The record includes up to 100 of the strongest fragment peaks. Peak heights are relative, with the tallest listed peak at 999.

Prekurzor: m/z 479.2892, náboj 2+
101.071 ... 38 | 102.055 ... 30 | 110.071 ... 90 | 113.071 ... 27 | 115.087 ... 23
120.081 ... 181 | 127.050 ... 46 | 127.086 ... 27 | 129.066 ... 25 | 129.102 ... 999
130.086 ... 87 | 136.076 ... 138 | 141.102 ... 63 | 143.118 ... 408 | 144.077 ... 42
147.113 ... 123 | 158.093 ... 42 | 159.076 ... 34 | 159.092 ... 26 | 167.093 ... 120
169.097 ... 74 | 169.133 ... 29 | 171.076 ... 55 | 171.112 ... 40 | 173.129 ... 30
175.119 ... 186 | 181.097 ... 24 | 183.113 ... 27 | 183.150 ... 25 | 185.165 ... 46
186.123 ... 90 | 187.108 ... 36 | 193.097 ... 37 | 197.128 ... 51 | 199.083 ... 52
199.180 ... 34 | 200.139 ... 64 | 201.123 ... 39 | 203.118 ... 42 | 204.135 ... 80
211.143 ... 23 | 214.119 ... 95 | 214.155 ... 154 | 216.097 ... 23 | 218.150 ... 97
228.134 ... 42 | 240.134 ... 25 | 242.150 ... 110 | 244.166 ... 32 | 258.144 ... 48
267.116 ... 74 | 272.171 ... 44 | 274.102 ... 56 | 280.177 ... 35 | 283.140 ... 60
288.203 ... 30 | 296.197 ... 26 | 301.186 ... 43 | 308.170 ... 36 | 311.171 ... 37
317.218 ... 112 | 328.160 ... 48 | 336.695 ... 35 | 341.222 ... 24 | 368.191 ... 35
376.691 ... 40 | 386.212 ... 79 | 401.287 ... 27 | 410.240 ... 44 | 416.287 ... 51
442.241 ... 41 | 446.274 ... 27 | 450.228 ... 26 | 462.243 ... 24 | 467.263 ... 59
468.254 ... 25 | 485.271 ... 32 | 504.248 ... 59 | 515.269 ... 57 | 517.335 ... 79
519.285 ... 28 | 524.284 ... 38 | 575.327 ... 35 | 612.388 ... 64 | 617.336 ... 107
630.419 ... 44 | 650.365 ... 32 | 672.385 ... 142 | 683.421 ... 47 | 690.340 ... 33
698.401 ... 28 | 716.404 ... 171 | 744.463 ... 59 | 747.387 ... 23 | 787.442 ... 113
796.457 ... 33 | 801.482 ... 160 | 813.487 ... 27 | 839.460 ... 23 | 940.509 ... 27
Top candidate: (cam)-VGNLTVVAK - 0.90
Formula: C42H76N12O13; Error: -1.7 ppm; Matched intensity: 32%; Backbone bonds with an ion: 8 of 8; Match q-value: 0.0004
Peaks accounted for:
m/z 129.102: a1
m/z 130.086: y1-NH3
m/z 147.113: y1
m/z 186.123: a2
m/z 200.139: y2-H2O
m/z 201.123: y2-NH3
m/z 214.119: b2
m/z 218.150: y2
m/z 317.218: y3
m/z 328.160: b3
m/z 416.287: y4
m/z 517.335: y5
m/z 524.284: b5-H2O
m/z 630.419: y6
m/z 744.463: y7
m/z 801.482: y8

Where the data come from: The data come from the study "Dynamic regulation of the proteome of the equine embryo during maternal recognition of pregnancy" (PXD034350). The sample was taken from Equus caballus. Proteins were digested with trypsin. Tandem mass spectra were obtained on Q Exactive HF by means of HCD fragmentation.